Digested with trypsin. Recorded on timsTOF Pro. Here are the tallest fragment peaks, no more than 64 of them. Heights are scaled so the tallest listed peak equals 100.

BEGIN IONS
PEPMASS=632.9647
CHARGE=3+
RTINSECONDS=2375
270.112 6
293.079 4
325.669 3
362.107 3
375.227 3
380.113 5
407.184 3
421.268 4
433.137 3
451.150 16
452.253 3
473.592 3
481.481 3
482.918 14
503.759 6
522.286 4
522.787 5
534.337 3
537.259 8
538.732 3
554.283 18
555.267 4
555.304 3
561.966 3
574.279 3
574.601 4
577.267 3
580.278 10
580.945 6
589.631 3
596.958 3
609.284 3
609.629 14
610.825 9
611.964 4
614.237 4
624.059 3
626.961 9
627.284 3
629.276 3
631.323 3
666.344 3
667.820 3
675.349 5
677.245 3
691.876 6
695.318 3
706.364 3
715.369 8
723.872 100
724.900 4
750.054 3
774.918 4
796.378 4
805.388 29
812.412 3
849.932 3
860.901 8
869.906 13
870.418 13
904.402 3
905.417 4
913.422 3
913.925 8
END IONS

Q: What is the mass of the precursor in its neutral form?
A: 1895.872 Da, from (m/z − 1.00728) × 3.

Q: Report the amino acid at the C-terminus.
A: It is arginine (R).

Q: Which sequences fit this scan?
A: ASEM(+31.99)PELTSM(+15.99)HTLFVR (confidence 90%)

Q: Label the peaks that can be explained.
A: 270.112 = b3-H2O, 293.079 = EM(+31.99) internal, 380.113 = SEM(+31.99) internal, 433.137 = b4-H2O, 451.150 = b4, 503.759 = y8^2+, 522.286 = y9-CH4SO^2+, 522.787 = y9-CH4SO^2+ isotope, 534.337 = y4, 537.259 = y13^3+, 554.283 = y9^2+, 580.278 = y14^3+, 609.284 = y15^3+, 610.825 = y10^2+, 626.961 = parent-H2O^3+, 627.284 = parent-NH3^3+, 666.344 = y11-H2O^2+, 675.349 = y11^2+, 677.245 = b6, 691.876 = y12-CH4SO^2+, 715.369 = y12-NH3^2+, 723.872 = y12^2+, 796.378 = y13-H2O^2+, 805.388 = y13^2+, 860.901 = y14-H2O^2+, 869.906 = y14^2+, 913.422 = y15^2+